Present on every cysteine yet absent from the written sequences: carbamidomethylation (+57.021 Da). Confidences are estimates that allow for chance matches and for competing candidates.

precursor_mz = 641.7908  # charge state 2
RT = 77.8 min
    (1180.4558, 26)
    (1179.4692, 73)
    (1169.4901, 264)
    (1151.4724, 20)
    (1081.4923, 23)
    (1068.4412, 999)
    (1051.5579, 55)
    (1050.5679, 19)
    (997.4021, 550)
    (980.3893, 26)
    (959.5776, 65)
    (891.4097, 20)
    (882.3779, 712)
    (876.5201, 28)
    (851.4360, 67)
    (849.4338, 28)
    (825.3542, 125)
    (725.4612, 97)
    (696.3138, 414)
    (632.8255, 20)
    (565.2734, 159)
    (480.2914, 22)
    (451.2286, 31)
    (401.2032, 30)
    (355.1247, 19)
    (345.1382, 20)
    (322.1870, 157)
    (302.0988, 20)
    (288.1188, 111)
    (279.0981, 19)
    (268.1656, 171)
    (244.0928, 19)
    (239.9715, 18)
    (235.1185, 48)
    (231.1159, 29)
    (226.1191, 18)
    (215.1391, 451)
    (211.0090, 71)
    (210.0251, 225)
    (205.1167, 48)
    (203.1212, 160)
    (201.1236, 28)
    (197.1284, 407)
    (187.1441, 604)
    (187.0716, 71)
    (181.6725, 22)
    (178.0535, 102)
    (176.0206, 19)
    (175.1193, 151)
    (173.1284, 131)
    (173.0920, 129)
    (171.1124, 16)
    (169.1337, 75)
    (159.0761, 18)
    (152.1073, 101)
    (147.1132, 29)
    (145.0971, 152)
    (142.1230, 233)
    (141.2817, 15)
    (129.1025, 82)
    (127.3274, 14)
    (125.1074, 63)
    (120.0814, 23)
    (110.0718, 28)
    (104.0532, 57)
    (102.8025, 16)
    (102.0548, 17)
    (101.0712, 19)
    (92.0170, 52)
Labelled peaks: y_1 +R = 175.12 | y_2 +F = 322.19 | y_3 +E = 451.23 | y_4 +N = 565.27 | y_5 +M = 696.31 | y_6 +E = 825.35 | y_7 +G = 882.38 | y_8 +D = 997.40 | y_9 +A = 1068.44 | y_10 +T = 1169.49 | b_2 +LT = 215.14 | b_4 +AD = 401.20 | y_10-H2O = 1151.47 | b_2-H2O = 197.13 | b_3-H2O = 268.17 | a_2 = 187.14 | internal-TA-CO = 145.10 | internal-AD-CO = 159.08 | internal-TA = 173.09 | internal-AD = 187.07 | internal-NE = 244.09 | internal-TAD = 288.12 | internal-DGE = 302.10 | internal-TADG = 345.14 | immonium E = 102.05 | immonium M = 104.05 | immonium F = 120.08
Top candidate: LTADGEMNEFR [firm]
Mods: none; Theoretical neutral mass: 1281.5660 Da; Mass error: +0.9 ppm; Explained intensity: 72%; Bond coverage: 10 of 10; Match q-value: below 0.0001; Observed mass: 1281.567 Da; Residues whose order the peaks leave open: none

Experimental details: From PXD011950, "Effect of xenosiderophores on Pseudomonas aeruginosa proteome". Sample: Pseudomonas aeruginosa PAO1. Sample details: strain: PAO1; material: cell lysate; medium: iron-starvation medium. The proteins were cleaved with trypsin. The instrument in this experiment was Q Exactive.